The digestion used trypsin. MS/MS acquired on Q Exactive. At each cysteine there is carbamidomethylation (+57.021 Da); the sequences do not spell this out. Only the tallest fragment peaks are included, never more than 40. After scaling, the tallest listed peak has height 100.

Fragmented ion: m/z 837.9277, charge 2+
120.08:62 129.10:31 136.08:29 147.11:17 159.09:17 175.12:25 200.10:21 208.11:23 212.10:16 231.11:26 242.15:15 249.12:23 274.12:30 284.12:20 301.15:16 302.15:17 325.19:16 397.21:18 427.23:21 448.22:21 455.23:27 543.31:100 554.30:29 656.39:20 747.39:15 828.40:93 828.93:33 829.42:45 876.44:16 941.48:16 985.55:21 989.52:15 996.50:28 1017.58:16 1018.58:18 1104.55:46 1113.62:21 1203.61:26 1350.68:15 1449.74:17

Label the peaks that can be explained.
175.12  y1 +R
828.40  y7
941.48  y8 +I
1104.55  y9 +Y
1203.61  y10 +V
1350.68  y11 +F
1449.74  y12 +V
325.19  b3 +QPV
208.11  b2-H2O
455.23  b4-NH3
554.30  b5-NH3
828.93  p-H2O++
829.42  p-NH3++
120.08  imm. F
136.08  imm. Y

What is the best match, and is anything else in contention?
QPVFVYIPPCGELR
Certainty: probable

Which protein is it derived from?
Acetyl-CoA carboxylase (PANT1444_LOCUS14218, A0A7S0HNJ0), residues 1978 to 1991.

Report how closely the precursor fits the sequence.
From the calculated m/z, 837.9373, an error of -11.4 ppm follows.

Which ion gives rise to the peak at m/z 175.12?
The m/z 175.12 peak is y1, meaning the last residue (R), charge 1+.

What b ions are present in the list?
b3.